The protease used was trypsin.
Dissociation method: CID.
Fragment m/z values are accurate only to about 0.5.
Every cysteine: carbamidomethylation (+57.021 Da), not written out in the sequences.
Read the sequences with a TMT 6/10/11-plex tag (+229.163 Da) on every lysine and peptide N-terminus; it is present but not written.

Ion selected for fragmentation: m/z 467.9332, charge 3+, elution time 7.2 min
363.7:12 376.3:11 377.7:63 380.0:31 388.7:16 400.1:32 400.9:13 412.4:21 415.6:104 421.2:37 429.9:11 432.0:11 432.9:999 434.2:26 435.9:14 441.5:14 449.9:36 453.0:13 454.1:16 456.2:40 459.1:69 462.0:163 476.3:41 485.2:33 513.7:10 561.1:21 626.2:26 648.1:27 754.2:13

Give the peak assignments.
432.9 -> y2 +GK, 561.1 -> y3 +Q, 648.1 -> y4 +S, 626.2 -> b4, 754.2 -> b5 +Q, 377.7 -> b5++, 421.2 -> b6++ +S, 485.2 -> b7++ +Q, 415.6 -> y6-NH3++ or y6-H2O++, 462.0 -> p-H2O+++

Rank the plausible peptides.
#1 SHTAQSQGK (0.99)

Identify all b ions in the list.
b4, b5, b6 and b7.

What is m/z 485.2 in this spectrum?
It is b7++ at m/z 485.2: the first 7 residues (SHTAQSQ), charge 2+.

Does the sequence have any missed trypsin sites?
No site was missed.

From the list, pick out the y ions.
y2, y3 and y4.